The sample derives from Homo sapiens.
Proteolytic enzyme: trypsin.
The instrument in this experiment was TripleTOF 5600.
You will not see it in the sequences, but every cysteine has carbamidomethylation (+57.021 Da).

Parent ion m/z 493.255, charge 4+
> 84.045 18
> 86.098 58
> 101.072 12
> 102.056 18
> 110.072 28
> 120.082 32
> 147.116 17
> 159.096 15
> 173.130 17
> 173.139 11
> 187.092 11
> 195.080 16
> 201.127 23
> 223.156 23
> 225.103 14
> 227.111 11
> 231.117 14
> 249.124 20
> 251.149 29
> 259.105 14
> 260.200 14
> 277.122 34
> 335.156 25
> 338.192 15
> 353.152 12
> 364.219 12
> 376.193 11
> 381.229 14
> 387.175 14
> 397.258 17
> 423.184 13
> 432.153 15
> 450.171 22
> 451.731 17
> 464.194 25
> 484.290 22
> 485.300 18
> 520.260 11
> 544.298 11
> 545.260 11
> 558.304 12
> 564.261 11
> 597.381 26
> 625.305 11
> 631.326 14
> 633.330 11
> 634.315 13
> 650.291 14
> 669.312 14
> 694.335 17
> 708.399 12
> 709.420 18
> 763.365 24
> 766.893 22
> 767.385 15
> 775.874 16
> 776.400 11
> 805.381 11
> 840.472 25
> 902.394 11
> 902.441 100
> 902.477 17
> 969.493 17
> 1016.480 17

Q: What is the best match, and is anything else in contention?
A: FEVNNTILHPEIVECR, probability 0.99

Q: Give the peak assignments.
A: immonium E-H2O (84.045); immonium L/I (86.098); immonium E (102.056); immonium H (110.072); immonium F (120.082); a2 (249.124); b2-H2O (259.105); b2 (277.122); y2 (335.156); b3 (376.193); y7²⁺ (451.731); y3 (464.194); y8²⁺ (520.260); y4-H2O (545.260); y10²⁺ (633.330); y6 (805.381); y7 (902.441)

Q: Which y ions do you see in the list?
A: y2, y3, y6, y7, y8 and y10.

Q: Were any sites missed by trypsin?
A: Zero.